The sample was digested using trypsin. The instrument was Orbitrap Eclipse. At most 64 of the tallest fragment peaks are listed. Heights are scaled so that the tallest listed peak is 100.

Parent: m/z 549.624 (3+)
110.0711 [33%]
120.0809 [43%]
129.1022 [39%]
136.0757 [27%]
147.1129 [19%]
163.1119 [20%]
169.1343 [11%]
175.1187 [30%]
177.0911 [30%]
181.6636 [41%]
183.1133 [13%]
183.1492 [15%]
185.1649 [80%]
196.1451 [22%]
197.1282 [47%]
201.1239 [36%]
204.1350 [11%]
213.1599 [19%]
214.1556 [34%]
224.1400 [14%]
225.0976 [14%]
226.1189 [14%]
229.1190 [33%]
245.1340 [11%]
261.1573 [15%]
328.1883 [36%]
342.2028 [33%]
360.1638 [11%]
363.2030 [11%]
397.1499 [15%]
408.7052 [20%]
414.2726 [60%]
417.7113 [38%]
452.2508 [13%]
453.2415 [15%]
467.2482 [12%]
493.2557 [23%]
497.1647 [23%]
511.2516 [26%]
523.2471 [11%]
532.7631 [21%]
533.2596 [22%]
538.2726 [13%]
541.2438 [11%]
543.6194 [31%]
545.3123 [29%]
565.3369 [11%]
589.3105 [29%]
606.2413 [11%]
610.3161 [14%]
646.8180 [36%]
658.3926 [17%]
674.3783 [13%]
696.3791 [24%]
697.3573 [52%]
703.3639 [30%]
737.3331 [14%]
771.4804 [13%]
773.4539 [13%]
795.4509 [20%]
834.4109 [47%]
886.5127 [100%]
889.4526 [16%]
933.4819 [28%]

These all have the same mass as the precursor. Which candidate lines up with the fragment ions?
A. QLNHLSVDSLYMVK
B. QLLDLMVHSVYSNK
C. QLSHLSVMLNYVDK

Answer: B (QLLDLMVHSVYSNK). Matched b and y ions: 3 for A, 13 for B and 2 for C.

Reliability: near certain
Marked peaks:
110.07: H immonium
129.10: y1-H2O
136.08: Y immonium
147.11: y1
214.16: a2
224.14: b2-H2O
261.16: y2
342.20: int. LLD
408.71: y7-H2O 2+
417.71: y7 2+
452.25: b4-H2O
453.24: b4-NH3
467.25: y8 2+
511.25: y4
532.76: y9 2+
533.26: y9 2+ isotope
543.62: p-H2O 3+
565.34: b5-H2O
589.31: y10 2+
610.32: y5
646.82: y11 2+
696.38: b6-H2O
697.36: y6
703.36: y12 2+
795.45: b7-H2O
834.41: y7
933.48: y8
Further peaks fit a co-eluting peptide: VIDLIMPIGK, charge 2, m/z 549.83; its peaks: y2 204.14, b2 213.16, b3 328.19, y4 414.27, y5 545.31, y7 771.48, y8 886.51